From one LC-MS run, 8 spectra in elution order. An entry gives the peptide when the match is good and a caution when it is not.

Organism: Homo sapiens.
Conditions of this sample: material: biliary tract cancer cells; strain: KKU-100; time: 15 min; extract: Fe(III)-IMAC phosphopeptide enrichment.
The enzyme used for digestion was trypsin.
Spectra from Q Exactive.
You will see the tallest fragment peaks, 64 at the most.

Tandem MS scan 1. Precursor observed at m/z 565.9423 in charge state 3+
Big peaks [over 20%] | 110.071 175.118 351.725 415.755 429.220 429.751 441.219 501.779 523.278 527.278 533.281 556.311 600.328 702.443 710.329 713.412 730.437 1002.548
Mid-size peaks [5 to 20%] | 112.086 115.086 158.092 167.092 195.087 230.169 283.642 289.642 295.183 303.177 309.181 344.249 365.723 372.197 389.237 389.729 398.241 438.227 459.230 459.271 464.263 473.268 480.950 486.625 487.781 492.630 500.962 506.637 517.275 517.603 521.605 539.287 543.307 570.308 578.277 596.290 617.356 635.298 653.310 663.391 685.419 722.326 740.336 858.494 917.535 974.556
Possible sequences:
* (tmt)-RSSGLQSGHSS(ph)QR (confidence 90%)
* (tmt)-RSSGLQSGHS(ph)SQR (confidence 5%)
These differ only in where the modification sits.
Protein: AF4/FMR2 family member 4 (AFF4, Q9UHB7)
Measured neutral mass: 1694.805 Da
Stretches of unproven order: R1-G4, S10-S11
Assigned peaks for the leading candidate:
175.118 y1
303.177 y2
617.356 b4
309.181 b4++
730.437 b5
365.723 b5++
858.494 b6
429.751 b6++
473.268 b7++
1002.548 b8
501.779 b8++
570.308 b9++
158.092 y1-NH3
372.197 y3-H3PO4
459.230 y4-H3PO4
596.290 y5-H3PO4
653.310 y6-H3PO4
740.336 y7-H3PO4
543.307 b3-NH3
600.328 b4-NH3
713.412 b5-NH3
464.263 b7-H2O++
702.443 a5
974.556 a8
533.281 precursor-H3PO4+++
167.092 int. GH-CO
195.087 int. GH
110.071 imm. H
112.086 imm. R-NH3
230.169 whole tag

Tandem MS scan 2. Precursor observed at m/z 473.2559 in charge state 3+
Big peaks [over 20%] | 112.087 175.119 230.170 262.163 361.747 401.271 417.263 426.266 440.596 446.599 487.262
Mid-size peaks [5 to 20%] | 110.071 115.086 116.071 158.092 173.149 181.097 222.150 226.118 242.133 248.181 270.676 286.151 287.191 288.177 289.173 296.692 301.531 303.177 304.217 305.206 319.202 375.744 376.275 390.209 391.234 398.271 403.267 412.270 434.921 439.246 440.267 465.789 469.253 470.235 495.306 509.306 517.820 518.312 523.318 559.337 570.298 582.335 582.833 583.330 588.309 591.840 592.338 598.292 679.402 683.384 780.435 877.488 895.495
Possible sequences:
* (tmt)-GRPPLT(ph)PSQR (confidence 99%)
Protein: Histone-lysine N-methyltransferase 2B (KMT2B, Q9UMN6)
Measured neutral mass: 1416.746 Da
Stretches of unproven order: none
Assigned peaks:
175.119 y1
303.177 y2
390.209 y3
487.262 y4
287.191 b1
222.150 b2++
270.676 b3++
319.202 b4++
375.744 b5++
158.092 y1-NH3
286.151 y2-NH3
469.253 y4-H2O
470.235 y4-NH3
570.298 y5-H3PO4
683.384 y6-H3PO4
780.435 y7-H3PO4
877.488 y8-H3PO4
439.246 y8-H3PO4++
426.266 b2-NH3
523.318 b3-NH3
262.163 b3-NH3++
417.263 b6-H3PO4++
465.789 b7-H3PO4++
509.306 b8-H3PO4++
440.596 precursor-H3PO4+++
112.087 imm. R-NH3
230.170 whole tag

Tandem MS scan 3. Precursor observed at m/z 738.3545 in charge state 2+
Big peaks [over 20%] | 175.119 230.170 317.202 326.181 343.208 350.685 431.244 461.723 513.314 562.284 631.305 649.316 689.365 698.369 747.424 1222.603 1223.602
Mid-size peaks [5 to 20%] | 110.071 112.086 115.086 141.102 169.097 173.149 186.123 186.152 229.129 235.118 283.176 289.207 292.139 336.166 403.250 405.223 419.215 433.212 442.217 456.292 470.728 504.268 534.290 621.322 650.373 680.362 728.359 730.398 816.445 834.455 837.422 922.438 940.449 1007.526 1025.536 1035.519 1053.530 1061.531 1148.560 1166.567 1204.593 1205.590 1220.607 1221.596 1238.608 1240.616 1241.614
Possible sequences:
* (tmt)-SNMS(ph)PHGLPAR (confidence 99%)
Protein: Metastasis-associated protein MTA1 (MTA1, Q13330)
Measured neutral mass: 1474.694 Da
Stretches of unproven order: P9-A10
Assigned peaks:
175.119 y1
343.208 y3
456.292 y4
513.314 y5
650.373 y6
747.424 y7
317.202 b1
431.244 b2
562.284 b3
229.129 y2-NH3
326.181 y3-NH3
730.398 y7-NH3
816.445 y8-H3PO4
1061.531 y10-H3PO4
631.305 b4-H3PO4
728.359 b5-H3PO4
433.212 b6-H3PO4++
922.438 b7-H3PO4
461.723 b7-H3PO4++
1035.519 b8-H3PO4
289.207 a1
403.250 a2
534.290 a3
689.365 precursor-H3PO4++
141.102 int. PA-CO
169.097 int. PA
235.118 int. PH
292.139 int. PHG
405.223 int. PHGL
110.071 imm. H
112.086 imm. R-NH3
230.170 whole tag

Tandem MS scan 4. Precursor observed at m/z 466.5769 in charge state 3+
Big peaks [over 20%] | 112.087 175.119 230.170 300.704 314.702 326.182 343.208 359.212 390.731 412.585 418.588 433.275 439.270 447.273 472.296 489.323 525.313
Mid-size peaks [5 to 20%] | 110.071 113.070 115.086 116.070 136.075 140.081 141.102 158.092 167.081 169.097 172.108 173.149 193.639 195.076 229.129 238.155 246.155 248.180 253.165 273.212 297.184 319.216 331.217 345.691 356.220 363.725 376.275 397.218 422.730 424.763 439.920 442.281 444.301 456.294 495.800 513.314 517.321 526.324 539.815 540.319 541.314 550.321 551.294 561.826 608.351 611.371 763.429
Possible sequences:
* (tmt)-ELRM(ox)S(ph)LPAR (confidence 99%)
Protein: Protein Shroom1 (SHROOM1, Q2M3G4)
Measured neutral mass: 1396.709 Da
Stretches of unproven order: M4-S5
Assigned peaks:
175.119 y1
246.155 y2
343.208 y3
172.108 y3++
456.294 y4
359.212 b1
472.296 b2
314.702 b3++
158.092 y1-NH3
229.129 y2-NH3
326.182 y3-NH3
525.313 y5-H3PO4
611.371 b3-NH3
422.730 b5-H3PO4++
331.217 a1
444.301 a2
112.087 imm. R-NH3
230.170 whole tag

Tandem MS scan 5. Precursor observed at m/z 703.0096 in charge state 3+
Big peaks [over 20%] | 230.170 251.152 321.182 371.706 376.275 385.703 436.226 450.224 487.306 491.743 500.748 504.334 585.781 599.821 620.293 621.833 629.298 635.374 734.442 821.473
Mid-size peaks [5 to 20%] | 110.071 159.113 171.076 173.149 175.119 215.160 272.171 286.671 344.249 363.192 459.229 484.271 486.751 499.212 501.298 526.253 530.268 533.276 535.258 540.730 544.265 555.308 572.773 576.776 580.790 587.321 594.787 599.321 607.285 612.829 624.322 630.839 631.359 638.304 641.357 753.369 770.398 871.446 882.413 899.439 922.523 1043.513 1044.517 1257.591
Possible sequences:
* (tmt)-RDAS(ph)EETSTSVMQK(tmt) (confidence 99%)
Protein: Nonsense-mediated mRNA decay factor SMG9 (SMG9, Q9H0W8)
Measured neutral mass: 2106.007 Da
Stretches of unproven order: R1-D2, S4-E6, T7-S8
Assigned peaks:
376.275 y1
504.334 y2
635.374 y3
734.442 y4
821.473 y5
922.523 y6
501.298 b2
251.152 b2++
286.671 b3++
499.212 b6++
487.306 y2-NH3
484.271 b2-NH3
555.308 b3-NH3
641.357 b4-H3PO4
321.182 b4-H3PO4++
770.398 b5-H3PO4
385.703 b5-H3PO4++
899.439 b6-H3PO4
450.224 b6-H3PO4++
500.748 b7-H3PO4++
540.730 b7-H2O++
544.265 b8-H3PO4++
594.787 b9-H3PO4++
638.304 b10-H3PO4++
230.170 whole tag

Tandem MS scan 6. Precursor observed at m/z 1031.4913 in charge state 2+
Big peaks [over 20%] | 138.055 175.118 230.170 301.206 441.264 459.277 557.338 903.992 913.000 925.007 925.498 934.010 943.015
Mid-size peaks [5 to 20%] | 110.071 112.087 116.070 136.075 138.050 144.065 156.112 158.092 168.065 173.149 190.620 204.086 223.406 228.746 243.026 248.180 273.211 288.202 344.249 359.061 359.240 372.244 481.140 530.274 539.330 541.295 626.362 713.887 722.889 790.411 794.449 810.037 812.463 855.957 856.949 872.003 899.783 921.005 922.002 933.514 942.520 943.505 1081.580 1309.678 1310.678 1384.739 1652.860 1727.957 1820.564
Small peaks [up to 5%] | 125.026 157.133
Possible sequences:
* (tmt)-AASPYS(ph)QRPAS(ph)PTAIR (confidence 50%)
* (tmt)-AAS(ph)PYSQRPAS(ph)PTAIR (confidence 35%)
* (tmt)-AASPY(ph)SQRPAS(ph)PTAIR (confidence 5%)
These differ only in where the modification sits.
Protein: Plakophilin-4 (PKP4, Q99569)
Measured neutral mass: 2060.968 Da
Assigned peaks for the leading candidate:
175.118 y1
288.202 y2
359.240 y3
557.338 y5
301.206 b1
372.244 b2
459.277 b3
158.092 y1-NH3
539.330 y5-H2O
626.362 y6-H3PO4
794.449 y8-H3PO4
441.264 b3-H2O
273.211 a1
344.249 a2
112.087 imm. R-NH3
136.075 imm. Y
230.170 whole tag

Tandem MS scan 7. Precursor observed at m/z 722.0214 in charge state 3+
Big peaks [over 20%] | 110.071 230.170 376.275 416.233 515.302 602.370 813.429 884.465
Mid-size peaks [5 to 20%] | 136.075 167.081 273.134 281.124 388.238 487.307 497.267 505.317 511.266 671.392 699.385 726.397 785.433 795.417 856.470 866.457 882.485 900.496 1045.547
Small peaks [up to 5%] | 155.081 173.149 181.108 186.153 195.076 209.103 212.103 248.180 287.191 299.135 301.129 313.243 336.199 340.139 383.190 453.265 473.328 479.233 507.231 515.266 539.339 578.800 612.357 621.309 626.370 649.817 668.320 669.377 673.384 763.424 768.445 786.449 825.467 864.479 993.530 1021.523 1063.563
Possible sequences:
* (tmt)-GEVPGGSAHYGGPS(ph)PEK(tmt) (confidence 99%)
Protein: ATP-dependent DNA helicase Q5 (RECQL5, O94762)
Measured neutral mass: 2163.042 Da
Stretches of unproven order: Y10-G11, P13-S14
Assigned peaks:
376.275 y1
505.317 y2
602.370 y3
287.191 b1
416.233 b2
515.302 b3
612.357 b4
669.377 b5
726.397 b6
813.429 b7
884.465 b8
1021.523 b9
511.266 b9++
621.309 b11++
649.817 b12++
671.392 y4-H3PO4
336.199 y4-H3PO4++
768.445 y5-H3PO4
825.467 y6-H3PO4
882.485 y7-H3PO4
1045.547 y8-H3PO4
795.417 b7-H2O
866.457 b8-H2O
388.238 a2
487.307 a3
785.433 a7
856.470 a8
993.530 a9
155.081 int. PG
181.108 int. AH-CO
209.103 int. AH
212.103 int. PGG
273.134 int. HY-CO
299.135 int. PGGS
301.129 int. HY
383.190 int. EVPG
507.231 int. PGGSAH
110.071 imm. H
136.075 imm. Y
230.170 whole tag

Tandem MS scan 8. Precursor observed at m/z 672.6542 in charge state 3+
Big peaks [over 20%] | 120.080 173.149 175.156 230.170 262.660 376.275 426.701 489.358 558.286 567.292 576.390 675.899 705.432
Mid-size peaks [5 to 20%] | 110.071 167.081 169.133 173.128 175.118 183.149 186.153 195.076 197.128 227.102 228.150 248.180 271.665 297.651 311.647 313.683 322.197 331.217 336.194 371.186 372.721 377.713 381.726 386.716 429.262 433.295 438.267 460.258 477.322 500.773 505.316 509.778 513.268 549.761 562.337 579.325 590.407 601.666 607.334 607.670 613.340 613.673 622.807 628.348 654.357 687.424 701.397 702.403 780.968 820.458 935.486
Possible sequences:
* (tmt)-S(ph)RS(ph)FTLDDESLK(tmt) (confidence 70%)
* (tmt)-S(ph)RSFT(ph)LDDESLK(tmt) (confidence 25%)
These differ only in where the modification sits.
Protein: Proline and serine-rich protein 2 (PROSER2, Q86WR7)
Measured neutral mass: 2014.941 Da
Assigned peaks for the leading candidate:
376.275 y1
489.358 y2
576.390 y3
705.432 y4
820.458 y5
935.486 y6
687.424 y4-H2O
228.150 b2-H3PO4++
311.647 b3-H3PO4++
549.761 b7-H3PO4++
120.080 imm. F
230.170 whole tag